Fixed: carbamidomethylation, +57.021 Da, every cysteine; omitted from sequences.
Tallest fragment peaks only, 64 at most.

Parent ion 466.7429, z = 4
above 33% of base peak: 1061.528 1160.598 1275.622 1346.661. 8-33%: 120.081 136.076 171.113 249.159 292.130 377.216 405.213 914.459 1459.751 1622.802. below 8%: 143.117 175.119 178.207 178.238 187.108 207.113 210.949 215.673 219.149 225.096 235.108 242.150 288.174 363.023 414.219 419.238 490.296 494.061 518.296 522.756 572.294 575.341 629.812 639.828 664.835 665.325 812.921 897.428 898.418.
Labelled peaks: 175.119 y1 +R, 419.238 y3 +FP, 575.341 y4 +R, 288.174 y4++, 414.219 y6++ +HD, 914.459 y7 +S, 1061.528 y8 +F, 1160.598 y9 +V, 1275.622 y10 +D, 1346.661 y11 +A, 1459.751 y12 +I, 1622.802 y13 +Y, 171.113 b2 +LG, 242.150 b3 +A, 405.213 b4 +Y, 518.296 b5 +I, 897.428 y7-NH3, 522.756 y8-NH3++, 665.325 y11-NH3++, 143.117 a2, 377.216 a4, 207.113 int AY-CO, 225.096 int SH, 235.108 int AY, 292.130 int GAY, 120.081 immonium F, 136.076 immonium Y
Potential peptides:
* LGAYIADVFSHDRFPR - 99%
Mods: none | Chemical formula: C86H126N24O23 | Monoisotopic mass: 1862.9428 Da | Precursor mass error: -0.1 ppm | Share of listed intensity explained: 92% | Bond coverage: 12 of 15 | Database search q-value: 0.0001 | Species: Trichoplusia ni | Neutral mass: 1862.942 Da | Residues the ladder does not order: L1-G2, H11-D12, F14-P15

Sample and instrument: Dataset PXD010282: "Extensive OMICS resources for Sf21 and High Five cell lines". The study covers Spodoptera frugiperda and Trichoplusia ni. The proteins were cleaved with trypsin. Fragment peaks have been charge-reduced to 1+ wherever their charge could be determined.